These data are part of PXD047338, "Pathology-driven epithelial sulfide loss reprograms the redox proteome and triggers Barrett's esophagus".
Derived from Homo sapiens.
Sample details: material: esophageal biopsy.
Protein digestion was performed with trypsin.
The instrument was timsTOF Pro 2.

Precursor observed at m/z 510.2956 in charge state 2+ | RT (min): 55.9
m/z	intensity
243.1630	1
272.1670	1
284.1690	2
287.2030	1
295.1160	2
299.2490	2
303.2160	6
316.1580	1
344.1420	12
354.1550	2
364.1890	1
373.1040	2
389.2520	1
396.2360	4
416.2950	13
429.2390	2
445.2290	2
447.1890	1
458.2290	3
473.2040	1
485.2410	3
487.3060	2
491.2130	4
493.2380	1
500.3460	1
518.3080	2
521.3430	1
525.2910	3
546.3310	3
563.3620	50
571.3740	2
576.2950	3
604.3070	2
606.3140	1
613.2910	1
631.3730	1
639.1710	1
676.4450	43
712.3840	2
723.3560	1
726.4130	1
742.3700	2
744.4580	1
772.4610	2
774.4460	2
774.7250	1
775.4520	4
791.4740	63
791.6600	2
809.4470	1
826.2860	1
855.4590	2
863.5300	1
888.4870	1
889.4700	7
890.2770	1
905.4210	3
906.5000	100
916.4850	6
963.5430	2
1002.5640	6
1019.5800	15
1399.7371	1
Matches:
- LDDLFLKR - 99%
Error: -4.4 ppm; Explained intensity: 79%; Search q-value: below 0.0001; Source protein: Leucine-rich PPR motif-containing protein, mitochondrial (LRPPRC, P42704); Species: Homo sapiens; Observed mass: 1018.577 Da
What each peak is: y7 906.5000, y6 791.4740, y4 563.3620, y5 676.4450, precursor 1019.5800, y3 416.2950, b3 344.1420, y7-NH3 889.4700, y2 303.2160, internal-DDLF 491.2130, y6^2 396.2360, y4-NH3 546.3310, y6-NH3 774.4460, y7-H2O 888.4870, internal-FLK 389.2520